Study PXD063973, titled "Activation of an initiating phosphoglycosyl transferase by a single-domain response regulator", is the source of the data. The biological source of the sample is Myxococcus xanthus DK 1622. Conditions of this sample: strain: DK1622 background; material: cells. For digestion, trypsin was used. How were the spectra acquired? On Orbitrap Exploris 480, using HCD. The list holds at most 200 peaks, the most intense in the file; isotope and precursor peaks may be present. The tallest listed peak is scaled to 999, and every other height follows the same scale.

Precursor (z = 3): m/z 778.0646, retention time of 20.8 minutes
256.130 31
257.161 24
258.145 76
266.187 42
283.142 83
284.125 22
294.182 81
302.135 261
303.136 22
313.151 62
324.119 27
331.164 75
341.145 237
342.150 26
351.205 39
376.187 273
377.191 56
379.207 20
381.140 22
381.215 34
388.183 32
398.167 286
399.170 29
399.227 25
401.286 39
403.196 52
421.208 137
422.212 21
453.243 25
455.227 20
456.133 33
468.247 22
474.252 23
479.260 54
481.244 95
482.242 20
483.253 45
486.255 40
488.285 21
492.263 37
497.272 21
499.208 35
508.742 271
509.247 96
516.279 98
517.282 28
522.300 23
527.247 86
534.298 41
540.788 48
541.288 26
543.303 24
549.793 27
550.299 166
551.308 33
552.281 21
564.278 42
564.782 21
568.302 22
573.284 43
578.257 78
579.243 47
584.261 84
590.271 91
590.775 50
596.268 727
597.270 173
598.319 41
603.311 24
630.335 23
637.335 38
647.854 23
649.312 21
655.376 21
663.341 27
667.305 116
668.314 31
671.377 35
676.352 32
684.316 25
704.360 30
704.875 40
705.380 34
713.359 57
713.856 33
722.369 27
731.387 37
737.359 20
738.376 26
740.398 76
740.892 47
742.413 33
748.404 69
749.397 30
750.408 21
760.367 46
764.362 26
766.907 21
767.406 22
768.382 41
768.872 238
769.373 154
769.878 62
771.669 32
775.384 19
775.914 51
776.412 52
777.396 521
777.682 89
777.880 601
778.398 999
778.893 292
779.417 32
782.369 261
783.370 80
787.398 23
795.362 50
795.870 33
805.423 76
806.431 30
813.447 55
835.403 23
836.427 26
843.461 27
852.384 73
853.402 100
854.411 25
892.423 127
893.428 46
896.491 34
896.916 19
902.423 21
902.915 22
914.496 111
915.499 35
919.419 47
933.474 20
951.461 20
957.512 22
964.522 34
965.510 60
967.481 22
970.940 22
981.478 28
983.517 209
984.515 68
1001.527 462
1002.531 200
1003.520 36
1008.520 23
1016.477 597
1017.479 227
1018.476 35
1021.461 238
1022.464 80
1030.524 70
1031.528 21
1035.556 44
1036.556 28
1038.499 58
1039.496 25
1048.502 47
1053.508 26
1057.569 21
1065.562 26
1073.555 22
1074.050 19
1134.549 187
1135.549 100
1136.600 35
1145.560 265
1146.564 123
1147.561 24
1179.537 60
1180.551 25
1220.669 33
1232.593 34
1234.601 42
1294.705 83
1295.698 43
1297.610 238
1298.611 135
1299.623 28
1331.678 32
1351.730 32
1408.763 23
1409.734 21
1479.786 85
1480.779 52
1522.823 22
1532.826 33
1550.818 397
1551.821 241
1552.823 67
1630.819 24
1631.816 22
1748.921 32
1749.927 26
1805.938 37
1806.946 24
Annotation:
302.135: y3+
527.247: y5+
584.261: y6+
782.369: y8+
853.402: y9+
981.478: y11+
1038.499: y12+
1234.601: y14+
1331.678: y15+
331.164: b4+
388.183: b5+
516.279: b6+
813.447: b9+
914.496: b10+
1001.527: b11+
549.793: b12++
598.319: b13++
1294.705: b14+
647.854: b14++
1351.730: b15+
1408.763: b16+
704.875: b16++
1479.786: b17+
740.398: b17++
1550.818: b18+
775.914: b18++
1748.921: b20+
1805.938: b21+
1073.555: b24++
284.125: y3-H2O+
667.305: y7-H2O+
764.362: y8-H2O+
835.403: y9-H2O+
1021.461: y12-NH3+
313.151: b4-H2O+
896.491: b10-H2O+
983.517: b11-H2O+
492.263: b11-H2O++
540.788: b12-H2O++
731.387: b17-H2O++
1532.826: b18-H2O+
766.907: b18-H2O++
767.406: b18-NH3++
488.285: a6+
1522.823: a18+
256.130: internal-PTG
257.161: internal-AGK
283.142: internal-GPQ
294.182: internal-PPV
341.145: internal-PQD
351.205: internal-PPVG
381.215: internal-SPPV
398.167: internal-GPQD
399.227: internal-PSLT
453.243: internal-PVGGAA
479.260: internal-PPVGGA
481.244: internal-PTGPQ
486.255: internal-PSLTS
596.268: internal-PTGPQD
303.136: y3+ isotope
342.150: internal-PQD isotope
399.170: internal-GPQD isotope
482.242: internal-PTGPQ isotope
517.282: b6+ isotope
541.288: b12-H2O++ isotope
597.270: internal-PTGPQD isotope
668.314: y7-H2O+ isotope
705.380: b16++ isotope
776.412: b18++ isotope
783.370: y8+ isotope
854.411: y9+ isotope
915.499: b10+ isotope
984.515: b11-H2O+ isotope
1002.531: b11+ isotope
1022.464: y12-NH3+ isotope
1039.496: y12+ isotope
1074.050: b24++ isotope
1295.698: b14+ isotope
1480.779: b17+ isotope
1551.821: b18+ isotope
1552.823: b18+ 2nd isotope
1749.927: b20+ isotope
1806.946: b21+ isotope
Proposed sequence: ASTAGKPSLTSPPVGGAAPTGPQDPA
Conf.: high
PTMs: none; Monoisotopic mass: 2331.1707 Da; Error: +0.6 ppm; Matched intensity: 43%; Backbone bonds with an ion: 17 of 25; Protein: Uncharacterized protein (MXAN_7390, Q1CVS6); Location: 132-157; Protein's organism: Myxococcus xanthus; Measured neutral mass: 2331.172 Da; Specificity: one end was not made by the enzyme